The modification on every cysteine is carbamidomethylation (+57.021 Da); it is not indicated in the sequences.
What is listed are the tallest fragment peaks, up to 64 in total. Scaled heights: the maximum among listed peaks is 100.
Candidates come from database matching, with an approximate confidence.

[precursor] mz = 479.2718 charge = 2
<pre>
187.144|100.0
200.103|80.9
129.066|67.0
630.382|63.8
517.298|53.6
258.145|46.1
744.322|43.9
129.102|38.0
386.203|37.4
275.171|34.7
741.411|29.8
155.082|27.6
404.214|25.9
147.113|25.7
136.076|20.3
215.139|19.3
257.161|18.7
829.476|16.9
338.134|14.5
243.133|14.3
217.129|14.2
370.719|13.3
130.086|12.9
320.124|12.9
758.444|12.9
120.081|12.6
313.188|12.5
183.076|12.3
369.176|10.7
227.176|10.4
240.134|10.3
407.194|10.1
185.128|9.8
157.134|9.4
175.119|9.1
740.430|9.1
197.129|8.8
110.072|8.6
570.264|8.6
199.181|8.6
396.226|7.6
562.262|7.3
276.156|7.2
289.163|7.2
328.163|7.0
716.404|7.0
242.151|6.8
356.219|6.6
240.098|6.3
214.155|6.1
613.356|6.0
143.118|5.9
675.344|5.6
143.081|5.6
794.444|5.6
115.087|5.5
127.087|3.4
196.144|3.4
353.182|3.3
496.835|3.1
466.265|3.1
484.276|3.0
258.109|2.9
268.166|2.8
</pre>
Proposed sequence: GAAQILEQK - secure
Formula: C41H72N12O14 | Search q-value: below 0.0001 | Neutral mass: 956.529 Da
Annotation:
ion	m/z
b3	200.10
b2	129.07
y5	630.38
y4	517.30
y2-NH3	258.15
y1-H2O	129.10
y3-H2O	386.20
y2	275.17
y6-NH3	741.41
y3	404.21
y1	147.11
internal LE-CO	215.14
y2-H2O	257.16
y7	829.48
internal LE	243.13
y6-H2O(2+)	370.72
y1-NH3	130.09
y6	758.44
internal AQI	313.19
internal IL	227.18
y6-H2O	740.43
internal IL-CO	199.18
b4	328.16
internal QI	242.15
internal ILE	356.22
internal EQ-H2O	240.10
internal QI-CO	214.16
y5-NH3	613.36
internal AA	143.08
internal AA-CO	115.09
internal QILE	484.28
internal EQ	258.11

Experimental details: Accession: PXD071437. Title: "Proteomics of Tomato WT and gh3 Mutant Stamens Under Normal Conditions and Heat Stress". The sample is from Solanum lycopersicum. Conditions of this sample: strain: Micro-Tom; material: stamens from 10 mm floral buds. Protease: trypsin. Data were collected on Q Exactive.